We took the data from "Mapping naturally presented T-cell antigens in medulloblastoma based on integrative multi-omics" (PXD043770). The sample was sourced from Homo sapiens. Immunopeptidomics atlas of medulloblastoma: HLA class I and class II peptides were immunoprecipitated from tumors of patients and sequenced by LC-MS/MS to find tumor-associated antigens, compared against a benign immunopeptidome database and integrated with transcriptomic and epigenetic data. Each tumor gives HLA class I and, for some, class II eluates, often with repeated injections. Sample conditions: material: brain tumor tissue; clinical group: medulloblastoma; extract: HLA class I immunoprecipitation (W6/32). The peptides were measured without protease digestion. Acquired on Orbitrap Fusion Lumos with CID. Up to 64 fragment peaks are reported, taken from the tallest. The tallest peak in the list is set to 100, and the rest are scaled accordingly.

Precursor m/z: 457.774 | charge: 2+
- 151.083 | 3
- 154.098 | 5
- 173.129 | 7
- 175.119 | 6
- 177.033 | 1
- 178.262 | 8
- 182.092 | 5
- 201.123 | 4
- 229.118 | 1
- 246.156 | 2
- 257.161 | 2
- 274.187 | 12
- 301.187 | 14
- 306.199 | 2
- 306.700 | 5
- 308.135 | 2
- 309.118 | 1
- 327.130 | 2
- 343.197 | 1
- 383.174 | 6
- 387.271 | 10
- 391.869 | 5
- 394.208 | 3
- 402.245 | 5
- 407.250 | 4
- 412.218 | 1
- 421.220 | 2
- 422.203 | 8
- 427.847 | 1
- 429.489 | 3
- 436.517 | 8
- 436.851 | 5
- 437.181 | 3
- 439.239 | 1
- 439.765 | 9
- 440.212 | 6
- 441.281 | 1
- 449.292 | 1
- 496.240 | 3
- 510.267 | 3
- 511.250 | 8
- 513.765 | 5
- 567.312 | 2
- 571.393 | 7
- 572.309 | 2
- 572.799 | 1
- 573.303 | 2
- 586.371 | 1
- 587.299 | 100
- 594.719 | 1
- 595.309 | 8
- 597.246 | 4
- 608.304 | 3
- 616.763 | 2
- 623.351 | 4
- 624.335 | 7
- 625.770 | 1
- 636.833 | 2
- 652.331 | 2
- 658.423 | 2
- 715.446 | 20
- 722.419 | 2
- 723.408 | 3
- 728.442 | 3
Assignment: SVAAAQLVR, probable, 90% / QAGSIAIVR, outside chance, 5%
The evidence is split between these peptides.
PTMs: none
Calculated mass: 913.5345 Da
Intensity explained: 17%
Backbone bonds with an ion: 5 of 8
Protein: Terminal uridylyltransferase 4 (TUT4, Q5TAX3)
Residues: 1384-1392
Species: Homo sapiens
Peak annotations, assuming the first: 274.187 y2, 387.271 y3, 511.250 b6-17, 624.335 b7-17, 175.119 y1, 623.351 b7-18, 728.442 y7, 723.408 b8-17, 510.267 b6-18, 257.161 y2-17, 722.419 b8-18, 586.371 y5